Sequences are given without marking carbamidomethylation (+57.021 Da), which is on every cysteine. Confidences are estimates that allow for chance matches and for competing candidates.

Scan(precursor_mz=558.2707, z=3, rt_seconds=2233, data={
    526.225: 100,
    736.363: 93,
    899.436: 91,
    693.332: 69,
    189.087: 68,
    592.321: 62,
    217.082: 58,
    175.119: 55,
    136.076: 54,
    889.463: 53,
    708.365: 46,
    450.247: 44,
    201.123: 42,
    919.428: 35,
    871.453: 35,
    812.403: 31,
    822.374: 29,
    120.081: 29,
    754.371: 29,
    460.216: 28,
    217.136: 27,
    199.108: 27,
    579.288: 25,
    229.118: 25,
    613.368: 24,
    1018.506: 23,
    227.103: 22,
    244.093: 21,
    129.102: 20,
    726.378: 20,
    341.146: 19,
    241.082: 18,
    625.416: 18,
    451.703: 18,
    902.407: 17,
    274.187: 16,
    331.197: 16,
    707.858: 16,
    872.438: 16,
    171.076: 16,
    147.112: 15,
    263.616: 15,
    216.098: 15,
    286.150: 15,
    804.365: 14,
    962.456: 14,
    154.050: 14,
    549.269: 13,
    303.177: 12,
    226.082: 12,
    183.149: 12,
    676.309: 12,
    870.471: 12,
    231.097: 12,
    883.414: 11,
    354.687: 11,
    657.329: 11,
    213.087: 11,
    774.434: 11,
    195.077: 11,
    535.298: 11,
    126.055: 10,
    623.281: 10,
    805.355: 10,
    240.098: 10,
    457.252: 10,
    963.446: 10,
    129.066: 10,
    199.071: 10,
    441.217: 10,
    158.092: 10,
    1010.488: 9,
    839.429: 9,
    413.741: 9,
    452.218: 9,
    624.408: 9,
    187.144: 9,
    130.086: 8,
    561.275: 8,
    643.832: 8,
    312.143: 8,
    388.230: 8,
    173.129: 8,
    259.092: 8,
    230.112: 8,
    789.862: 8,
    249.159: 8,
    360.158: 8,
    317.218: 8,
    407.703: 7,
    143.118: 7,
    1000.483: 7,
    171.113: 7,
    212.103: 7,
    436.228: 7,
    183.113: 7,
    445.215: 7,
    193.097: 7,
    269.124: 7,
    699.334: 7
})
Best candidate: EEERPLPENEFQR (99%)
Modified residues: none; Calculated mass: 1671.7853 Da; Precursor error: +3.0 ppm; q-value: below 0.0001; Measured neutral mass: 1671.790 Da
Assignments: 120.081 (imm F), 158.092 (y1-NH3), 175.119 (y1), 231.097 (a2), 241.082 (b2-H2O), 259.092 (b2), 263.616 (b4-H2O 2+), 286.150 (y2-NH3), 303.177 (y2), 312.143 (b5-H2O 2+), 341.146 (internal PEN), 450.247 (y3), 451.703 (y7-NH3 2+), 460.216 (y7 2+), 526.225 (b4-H2O), 561.275 (y4-H2O), 579.288 (y4), 623.281 (b5-H2O), 676.309 (y5-NH3), 693.332 (y5), 707.858 (y11 2+), 726.378 (a6), 736.363 (b6-H2O), 754.371 (b6), 804.365 (y6-H2O), 822.374 (y6), 902.407 (y7-NH3), 919.428 (y7), 962.456 (b8-H2O), 963.446 (b8-NH3)

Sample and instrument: Material from Mus musculus was analysed. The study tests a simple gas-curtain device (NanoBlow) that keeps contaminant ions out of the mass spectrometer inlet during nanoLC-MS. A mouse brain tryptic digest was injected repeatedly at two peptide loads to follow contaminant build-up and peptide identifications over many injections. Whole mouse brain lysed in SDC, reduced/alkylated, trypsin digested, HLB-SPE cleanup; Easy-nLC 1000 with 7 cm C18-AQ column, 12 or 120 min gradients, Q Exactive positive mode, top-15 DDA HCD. enzyme=trypsin. The instrument was Q Exactive, and the fragmentation method was HCD.